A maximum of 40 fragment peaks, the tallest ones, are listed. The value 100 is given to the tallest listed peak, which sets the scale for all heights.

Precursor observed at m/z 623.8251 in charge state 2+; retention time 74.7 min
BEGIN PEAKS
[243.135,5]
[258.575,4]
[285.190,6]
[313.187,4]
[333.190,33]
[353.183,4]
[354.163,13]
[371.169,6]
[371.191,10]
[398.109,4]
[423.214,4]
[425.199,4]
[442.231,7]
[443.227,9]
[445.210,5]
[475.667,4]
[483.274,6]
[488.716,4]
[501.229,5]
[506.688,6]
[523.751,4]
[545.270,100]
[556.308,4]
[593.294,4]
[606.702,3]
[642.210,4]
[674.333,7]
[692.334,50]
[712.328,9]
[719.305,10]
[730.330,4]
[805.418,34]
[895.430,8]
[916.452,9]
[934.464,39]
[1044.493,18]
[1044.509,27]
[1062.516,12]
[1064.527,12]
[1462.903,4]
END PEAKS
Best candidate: ALQELFPDWK (99%)
PTMs: none
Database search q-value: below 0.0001
Source protein: Electron transfer flavoprotein-ubiquinone oxidoreductase, mitochondrial (ETFDH, Q2KIG0)
Species: Bos taurus
Order not shown by the fragments: A1-L2, P7-D8, W9-K10
Fragment annotation: 243.14 internal-EL, 285.19 a3+, 313.19 b3+, 333.19 y2+, 353.18 internal-LQE-H2O, 371.19 internal-LQE, 425.20 b4-NH3+, 442.23 b4+, 545.27 y4+, 674.33 y5-H2O+, 692.33 y5+, 805.42 y6+, 916.45 y7-H2O+, 934.46 y7+, 1044.51 y8-H2O+, 1062.52 y8+

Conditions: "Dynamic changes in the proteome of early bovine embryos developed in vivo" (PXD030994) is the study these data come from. The sample under study is from Bos taurus. Sample details: strain: Holstein (donor dams); material: pooled embryos; setting: developed in vivo; time: 8-12 cell stage. The protease used was trypsin. Data acquired on timsTOF Pro.